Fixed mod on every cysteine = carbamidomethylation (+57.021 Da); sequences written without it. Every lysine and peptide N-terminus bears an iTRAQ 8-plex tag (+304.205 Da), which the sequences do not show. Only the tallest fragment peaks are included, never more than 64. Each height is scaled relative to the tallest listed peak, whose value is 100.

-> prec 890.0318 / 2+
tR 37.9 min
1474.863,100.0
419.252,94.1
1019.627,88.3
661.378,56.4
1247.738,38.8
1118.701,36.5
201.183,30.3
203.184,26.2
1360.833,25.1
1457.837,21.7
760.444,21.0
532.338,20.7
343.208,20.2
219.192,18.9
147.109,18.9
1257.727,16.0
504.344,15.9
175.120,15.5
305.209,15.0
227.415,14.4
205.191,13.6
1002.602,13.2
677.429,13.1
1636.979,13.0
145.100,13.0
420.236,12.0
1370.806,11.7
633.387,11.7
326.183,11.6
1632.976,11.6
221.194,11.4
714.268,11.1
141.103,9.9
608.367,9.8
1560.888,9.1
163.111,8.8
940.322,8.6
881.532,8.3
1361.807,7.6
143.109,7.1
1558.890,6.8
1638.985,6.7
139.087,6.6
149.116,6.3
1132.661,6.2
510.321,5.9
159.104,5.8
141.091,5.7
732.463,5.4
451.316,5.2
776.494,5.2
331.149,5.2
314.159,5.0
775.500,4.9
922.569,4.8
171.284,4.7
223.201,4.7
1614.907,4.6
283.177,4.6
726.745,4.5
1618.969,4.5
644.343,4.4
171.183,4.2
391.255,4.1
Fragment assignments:
419.252: b1
1019.627: y6
661.378: b3
1247.738: y8
1118.701: y7
1360.833: y9
760.444: b4
532.338: b2
343.208: y3
504.344: a2
175.120: y1
1002.602: y6-17
677.429: int(PFK)
633.387: a3
326.183: y3-17
881.532: precursor-17^2+
510.321: y6^2+
776.494: int(VPFK)
775.500: y4
922.569: y5
391.255: a1
First choice: NIEVPFKPAR (confidence 99%)
Mods: only the fixed ones; Elemental formula: C68[13C]14H135N21[15N]2O20; Intensity explained: 50%; Backbone bonds with an ion: 8 of 9

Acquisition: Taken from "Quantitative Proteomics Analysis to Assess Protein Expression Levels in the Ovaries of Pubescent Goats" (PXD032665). Organism of origin: Capra hircus. Sample conditions: strain: Anhui white goat; material: ovary; itraq mix: prepubertal and pubertal ovaries. Protease for the digest: trypsin. Measured on Q Exactive HF.